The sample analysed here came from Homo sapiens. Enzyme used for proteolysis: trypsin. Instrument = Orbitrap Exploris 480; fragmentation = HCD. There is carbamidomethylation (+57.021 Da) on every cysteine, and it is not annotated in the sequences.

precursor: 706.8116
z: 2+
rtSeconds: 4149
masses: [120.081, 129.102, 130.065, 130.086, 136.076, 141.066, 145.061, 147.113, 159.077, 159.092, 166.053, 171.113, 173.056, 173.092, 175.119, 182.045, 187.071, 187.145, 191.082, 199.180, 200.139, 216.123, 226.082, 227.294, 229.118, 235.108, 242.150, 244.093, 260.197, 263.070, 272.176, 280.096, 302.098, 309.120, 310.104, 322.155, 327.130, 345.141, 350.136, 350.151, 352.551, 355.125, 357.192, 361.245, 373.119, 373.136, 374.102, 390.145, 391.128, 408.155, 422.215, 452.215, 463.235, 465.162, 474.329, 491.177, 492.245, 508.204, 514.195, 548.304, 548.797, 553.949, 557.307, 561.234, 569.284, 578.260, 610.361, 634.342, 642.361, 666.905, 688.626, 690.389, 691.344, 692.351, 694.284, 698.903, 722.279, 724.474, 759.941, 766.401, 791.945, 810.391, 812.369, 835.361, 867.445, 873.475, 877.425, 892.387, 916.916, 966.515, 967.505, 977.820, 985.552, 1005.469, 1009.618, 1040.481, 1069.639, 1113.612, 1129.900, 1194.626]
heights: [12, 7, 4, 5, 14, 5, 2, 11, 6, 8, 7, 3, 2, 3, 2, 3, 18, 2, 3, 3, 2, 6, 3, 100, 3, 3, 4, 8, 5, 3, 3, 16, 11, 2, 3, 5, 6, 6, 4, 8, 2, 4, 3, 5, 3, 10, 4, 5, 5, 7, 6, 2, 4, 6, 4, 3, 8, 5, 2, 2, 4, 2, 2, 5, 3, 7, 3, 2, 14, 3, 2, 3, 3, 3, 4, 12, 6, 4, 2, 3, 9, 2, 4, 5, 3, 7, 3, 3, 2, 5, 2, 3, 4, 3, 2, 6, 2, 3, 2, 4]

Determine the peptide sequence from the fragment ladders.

The neutral mass is 1411.609 Da for the 2+ precursor at m/z 706.8116.

For the y series, read from the C-terminus and start from water plus a proton (19.018):
y1 166.053: +147.035 = M(+15.99)
y2 280.096: +114.043 = N
y3 408.155: +128.059 = Q
y5 578.260: +170.105 = a mass that would fit A + V, or G + L/I
y6 691.344: +113.084 = L/I
y7 877.425: +186.081 = W
y8 1040.481: +163.056 = Y
Interval from the last y ion to the full peptide (MH+): 372.13 = an unassigned stretch

Reading from the N-terminal end, the b series starts at a proton (1.007):
b? 187.071: +186.064 = a mass that would fit W, or A + D, or E + G
b? 244.093: +57.022 = G
b? 373.136: +129.043 = E
b? 722.279: +349.143 = a mass that would fit W + Y
b? 835.361: +113.082 = L/I
b? 892.387: +57.026 = G
b? 1005.469: +113.082 = L/I
Remainder from the last b ion to MH+ minus water: 389.14 = an unassigned stretch

Putting the steps together: {186.064}GEYWLGLQNM[+15.9949]. This is not a full sequence. Mass does not tell L from I, so L stands for either.

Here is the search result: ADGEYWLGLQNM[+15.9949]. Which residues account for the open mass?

186.064 = AD (calculated 186.064)
The whole peptide comes to 1411.608 Da, against 1411.609 measured.

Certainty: secure
Peak annotations:
- y1, 166.053
- y2, 280.096
- y3, 408.155
- y5, 578.260
- y6, 691.344
- y7, 877.425
- y8, 1040.481
- b2, 187.071
- b3, 244.093
- b4, 373.136
- b6, 722.279
- b7, 835.361
- b8, 892.387
- b9, 1005.469
- y2-NH3, 263.070
- y3-H2O, 390.145
- y3-NH3, 391.128
- y5-NH3, 561.234
- b3-H2O, 226.082
- b4-H2O, 355.125
- a2, 159.077
- a4, 345.141
- a6, 694.284
- internal DGE, 302.098
- internal GEY, 350.136
- internal WLG, 357.192
- internal YWL, 463.235
- internal DGEY, 465.162
- imm(Y), 136.076
- imm(W), 159.092